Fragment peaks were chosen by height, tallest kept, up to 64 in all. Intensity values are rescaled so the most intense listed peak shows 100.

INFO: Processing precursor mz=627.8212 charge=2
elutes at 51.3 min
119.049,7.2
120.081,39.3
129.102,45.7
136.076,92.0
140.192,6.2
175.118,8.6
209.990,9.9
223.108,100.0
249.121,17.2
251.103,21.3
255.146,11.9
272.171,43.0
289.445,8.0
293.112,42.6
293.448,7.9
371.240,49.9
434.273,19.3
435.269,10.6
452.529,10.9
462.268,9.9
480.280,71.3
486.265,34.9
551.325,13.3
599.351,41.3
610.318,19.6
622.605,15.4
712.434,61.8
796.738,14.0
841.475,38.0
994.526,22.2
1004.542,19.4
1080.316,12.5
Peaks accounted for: 223.108 (a2); 136.076 (Imm-Y); 712.434 (y6); 371.240 (y3); 272.171 (y2); 293.112 (int YE); 599.351 (y5); 841.475 (y7); 486.265 (y4); 251.103 (b2); 1004.542 (y8); 255.146 (y2-NH3); 175.118 (y1)
Top candidate: SYYEILDVPR
ID confidence: 99%
Also possible: none in contention
Modifications: none; Chemical formula: C58H87N13O18; Calculated monoisotopic mass: 1253.6292 Da; Share of listed intensity explained: 61%; Protein: DnaJ homolog subfamily B member 2 (DNAJB2, P25686); Location: 3-12; Species: Homo sapiens; Residues whose order the peaks leave open: S1-Y2

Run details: The origin of the sample is Homo sapiens. Fragmentation type: HCD.